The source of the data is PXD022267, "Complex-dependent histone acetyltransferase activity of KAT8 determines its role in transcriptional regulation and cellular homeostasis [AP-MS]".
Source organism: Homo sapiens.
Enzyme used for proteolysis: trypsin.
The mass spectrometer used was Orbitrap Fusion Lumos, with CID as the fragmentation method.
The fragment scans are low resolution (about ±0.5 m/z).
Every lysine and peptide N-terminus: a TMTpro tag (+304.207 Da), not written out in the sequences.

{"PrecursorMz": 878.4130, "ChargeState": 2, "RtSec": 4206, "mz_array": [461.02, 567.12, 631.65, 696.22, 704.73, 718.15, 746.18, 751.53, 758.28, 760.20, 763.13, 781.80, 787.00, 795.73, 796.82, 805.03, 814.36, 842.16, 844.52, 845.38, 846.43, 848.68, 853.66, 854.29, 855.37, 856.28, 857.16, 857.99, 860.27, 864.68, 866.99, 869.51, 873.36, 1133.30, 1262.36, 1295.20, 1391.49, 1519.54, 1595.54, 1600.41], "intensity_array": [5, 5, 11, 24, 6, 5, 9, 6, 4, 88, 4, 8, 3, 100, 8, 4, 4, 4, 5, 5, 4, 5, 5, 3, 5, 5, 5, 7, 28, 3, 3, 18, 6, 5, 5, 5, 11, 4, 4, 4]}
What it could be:
#1 RPAEDMEEEQAF (prob. 0.99)
Mass error: +0.5 ppm
Intensity explained: 67%
Bonds covered: 8 of 11
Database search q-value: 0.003
Measured neutral mass: 1754.811 Da
Ion assignments:
- b_11²⁺, 795.73
- b_10²⁺, 760.20
- b_9²⁺, 696.22
- parent-H2O²⁺, 869.51
- b_9, 1391.49
- b_8²⁺, 631.65
- b_5, 873.36
- b_1, 461.02
- b_7, 1133.30
- b_8, 1262.36
- a_5, 845.38
- b_5-H2O, 855.37
- y_11, 1295.20
- b_10, 1519.54
- b_4, 758.28